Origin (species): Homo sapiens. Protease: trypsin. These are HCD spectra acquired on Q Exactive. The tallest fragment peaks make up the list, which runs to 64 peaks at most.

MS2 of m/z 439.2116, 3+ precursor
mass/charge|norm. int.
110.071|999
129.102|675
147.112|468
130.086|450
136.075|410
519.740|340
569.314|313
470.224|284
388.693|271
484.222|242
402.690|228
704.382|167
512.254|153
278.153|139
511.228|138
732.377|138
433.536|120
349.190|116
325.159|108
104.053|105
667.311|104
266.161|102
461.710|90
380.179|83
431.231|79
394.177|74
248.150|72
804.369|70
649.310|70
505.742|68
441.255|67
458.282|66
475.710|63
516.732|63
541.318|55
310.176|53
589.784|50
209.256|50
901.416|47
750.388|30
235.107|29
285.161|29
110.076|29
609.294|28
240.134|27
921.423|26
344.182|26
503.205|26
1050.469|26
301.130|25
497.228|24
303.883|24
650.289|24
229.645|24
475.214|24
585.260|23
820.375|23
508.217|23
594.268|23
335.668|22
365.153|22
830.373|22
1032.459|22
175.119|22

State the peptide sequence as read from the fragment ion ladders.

For the precursor at m/z 439.2116 in charge state 3+, the neutral mass is 1314.613 Da.

y series read C-terminus first; origin at water plus a proton (19.018):
y1 147.112: +128.094 = K
y2 278.153: +131.041 = M
y3 349.190: +71.037 = A
y4 512.254: +163.064 = Y
y5 649.310: +137.056 = H
y7 820.375: +171.065 = a gap (could be G + N, in either order)
y8 921.423: +101.048 = T
y9 1050.469: +129.046 = E
Step from the final y ion to the whole peptide (MH+): 265.15 = a gap (could be H + K, in either order)

b series, N-terminal end first, starting from the mass of a proton (1.007):
b2 266.161: +265.154 = a gap (could be H + K, in either order)
b? 667.311: +401.150 = a gap, left open
b? 804.369: +137.058 = H

That gives [265.154]ET[171.065]HYAMK; these steps do not settle the rest.

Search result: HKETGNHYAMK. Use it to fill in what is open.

265.154: HK, 265.154 by calculation
171.065: GN, 171.064 by calculation
Peptide mass: 1314.614 Da (calculated).

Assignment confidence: 99%
Assignments: [(147.11, "y1"), (278.15, "y2"), (349.19, "y3"), (512.25, "y4"), (649.31, "y5"), (325.16, "y5++"), (820.38, "y7"), (921.42, "y8"), (1050.47, "y9"), (589.78, "y10++"), (266.16, "b2"), (667.31, "b6"), (804.37, "b7"), (402.69, "b7++"), (484.22, "b8++"), (519.74, "b9++"), (585.26, "b10++"), (129.10, "y1-H2O"), (130.09, "y1-NH3"), (1032.46, "y9-H2O"), (516.73, "y9-H2O++"), (248.15, "b2-H2O"), (650.29, "b6-NH3"), (394.18, "b7-NH3++"), (475.21, "b8-H2O++"), (475.71, "b8-NH3++"), (511.23, "b9-NH3++"), (433.54, "precursor-NH3+++"), (235.11, "internal YA"), (301.13, "internal HY"), (503.21, "internal HYAM"), (104.05, "Imm-M"), (110.07, "Imm-H"), (136.08, "Imm-Y")]